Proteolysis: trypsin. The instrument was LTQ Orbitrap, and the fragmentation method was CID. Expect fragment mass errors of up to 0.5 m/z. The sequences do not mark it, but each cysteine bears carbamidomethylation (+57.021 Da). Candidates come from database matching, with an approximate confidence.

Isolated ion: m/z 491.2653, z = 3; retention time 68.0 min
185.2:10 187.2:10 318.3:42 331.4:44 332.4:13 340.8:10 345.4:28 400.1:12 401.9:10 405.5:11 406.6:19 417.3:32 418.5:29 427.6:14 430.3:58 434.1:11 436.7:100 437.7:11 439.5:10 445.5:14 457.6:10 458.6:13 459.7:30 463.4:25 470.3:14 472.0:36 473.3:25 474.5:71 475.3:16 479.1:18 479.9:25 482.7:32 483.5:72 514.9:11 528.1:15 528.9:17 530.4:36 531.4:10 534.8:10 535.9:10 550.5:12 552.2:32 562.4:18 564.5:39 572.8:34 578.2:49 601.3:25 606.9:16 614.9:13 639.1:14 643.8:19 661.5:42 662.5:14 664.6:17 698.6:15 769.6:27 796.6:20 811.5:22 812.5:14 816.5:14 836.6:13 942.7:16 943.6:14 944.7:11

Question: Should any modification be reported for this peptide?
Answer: No, there is none to report.

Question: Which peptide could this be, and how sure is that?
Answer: GSVEDIPIMLVGNK
Probability correct: 0.85
Alternative assignments: GDVESIPIMLVGNK [0.15]

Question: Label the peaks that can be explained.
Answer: [(318.3, "y(3)"), (417.3, "y(4)"), (530.4, "y(5)"), (661.5, "y(6)"), (331.4, "y(6)++"), (436.7, "y(8)++"), (550.5, "y(10)++"), (614.9, "y(11)++"), (664.6, "y(12)++"), (601.3, "b(6)"), (811.5, "b(8)"), (472.0, "b(9)++"), (578.2, "b(11)++"), (470.3, "b(5)-H2O"), (531.4, "y(5) isotope"), (662.5, "y(6) isotope"), (812.5, "b(8) isotope")]

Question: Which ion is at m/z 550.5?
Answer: That's y(10)++ at m/z 550.5, in other words the last 10 residues (DIPIMLVGNK), charge 2+.